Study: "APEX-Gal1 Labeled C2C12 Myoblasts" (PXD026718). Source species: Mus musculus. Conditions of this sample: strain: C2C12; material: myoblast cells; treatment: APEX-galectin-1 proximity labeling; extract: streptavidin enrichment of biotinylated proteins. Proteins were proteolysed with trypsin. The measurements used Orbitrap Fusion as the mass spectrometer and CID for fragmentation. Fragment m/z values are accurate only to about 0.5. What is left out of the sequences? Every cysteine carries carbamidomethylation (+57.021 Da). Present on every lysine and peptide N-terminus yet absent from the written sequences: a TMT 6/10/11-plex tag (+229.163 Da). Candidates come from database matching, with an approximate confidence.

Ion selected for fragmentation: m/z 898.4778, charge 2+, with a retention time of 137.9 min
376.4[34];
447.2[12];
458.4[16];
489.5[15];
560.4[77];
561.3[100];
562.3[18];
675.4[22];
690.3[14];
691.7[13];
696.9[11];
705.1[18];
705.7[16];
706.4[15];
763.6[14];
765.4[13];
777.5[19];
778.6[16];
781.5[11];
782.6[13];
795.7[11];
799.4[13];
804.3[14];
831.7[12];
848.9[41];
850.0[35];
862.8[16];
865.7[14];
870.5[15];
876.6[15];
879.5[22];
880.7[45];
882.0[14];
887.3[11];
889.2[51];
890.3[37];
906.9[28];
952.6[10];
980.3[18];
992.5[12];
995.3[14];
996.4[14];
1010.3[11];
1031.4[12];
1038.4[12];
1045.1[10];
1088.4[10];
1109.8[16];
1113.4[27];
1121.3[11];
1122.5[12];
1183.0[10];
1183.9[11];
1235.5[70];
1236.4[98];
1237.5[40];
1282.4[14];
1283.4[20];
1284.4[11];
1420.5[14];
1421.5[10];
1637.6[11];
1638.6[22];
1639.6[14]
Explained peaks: 376.4 y1, 489.5 y2, 560.4 y3, 561.3 b3, 562.3 b3 isotope, 675.4 y4, 765.4 b5, 804.3 y5, 879.5 b6, 889.2 precursor-H2O++, 992.5 b7, 1031.4 y7, 1235.5 y9, 1236.4 b9, 1237.5 b9 isotope, 1420.5 b11, 1421.5 b11 isotope
Best hit: DTDGFNLEDALK [0.99]
Modifications: only the fixed ones
Chemical formula: C73[13C]8H128N16[15N]2O27
Theoretical neutral mass: 1794.9405 Da
Precursor error: +0.3 ppm
Organism: Mus musculus
Observed mass: 1794.941 Da
Cleavage: one end was not made by the enzyme
Residues the ladder does not order: D1-D3, G4-F5